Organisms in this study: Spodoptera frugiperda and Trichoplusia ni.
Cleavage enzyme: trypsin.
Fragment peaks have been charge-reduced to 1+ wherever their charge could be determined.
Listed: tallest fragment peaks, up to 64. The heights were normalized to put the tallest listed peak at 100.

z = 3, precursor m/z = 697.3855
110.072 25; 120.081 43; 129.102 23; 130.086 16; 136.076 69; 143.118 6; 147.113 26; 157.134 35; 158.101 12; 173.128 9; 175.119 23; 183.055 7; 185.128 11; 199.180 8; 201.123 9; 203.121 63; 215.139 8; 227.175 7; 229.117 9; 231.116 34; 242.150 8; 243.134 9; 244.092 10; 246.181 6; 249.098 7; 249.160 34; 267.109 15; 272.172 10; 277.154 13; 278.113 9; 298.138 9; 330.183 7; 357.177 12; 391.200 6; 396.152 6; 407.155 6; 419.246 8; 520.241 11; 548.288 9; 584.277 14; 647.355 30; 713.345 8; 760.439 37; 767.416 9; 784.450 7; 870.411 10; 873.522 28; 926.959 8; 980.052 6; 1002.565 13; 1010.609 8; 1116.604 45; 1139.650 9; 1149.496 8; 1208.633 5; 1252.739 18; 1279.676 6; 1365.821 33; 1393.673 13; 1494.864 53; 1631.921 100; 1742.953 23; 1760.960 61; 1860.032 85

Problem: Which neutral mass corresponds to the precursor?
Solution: That works out to 2089.135 Da: (m/z − 1.00728) × 3.

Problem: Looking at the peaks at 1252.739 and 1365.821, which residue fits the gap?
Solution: Difference 113.082, in line with leucine or isoleucine (L/I) (residue mass 113.084).

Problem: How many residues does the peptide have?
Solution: Residue count: 18.

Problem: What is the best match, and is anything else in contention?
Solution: MVVEHEILELLGLGERPR
Certainty: very high, 99%

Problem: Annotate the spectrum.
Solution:
imm(H)	110.072
y1+	175.119
internal-IL-CO	199.180
internal-VE-CO	201.123
a2+	203.121
internal-EI-CO	215.139
internal-IL	227.175
internal-VE	229.117
b2+	231.116
internal-EI	243.134
internal-EH-H2O	249.098
internal-EH	267.109
y2+	272.172
b3+	330.183
internal-GLGE	357.177
internal-EHE	396.152
b14++	767.416
y7+	784.450
y17++	980.052
y9+	1010.609
y10+	1139.650
y11+	1252.739
y12+	1365.821
y13+	1494.864
y14+	1631.921
y15-H2O+	1742.953
y15+	1760.960
y16+	1860.032

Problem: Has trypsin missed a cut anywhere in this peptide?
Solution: There are none.

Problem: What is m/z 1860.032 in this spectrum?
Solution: m/z 1860.032 is y16+: the last 16 residues (VEHEILELLGLGERPR), charge 1+.

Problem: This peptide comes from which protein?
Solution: Protein 60A (LOC126910825, A0A2H1WH31, Spodoptera frugiperda), residues 48 to 65; number of other genes with the same peptide: 1.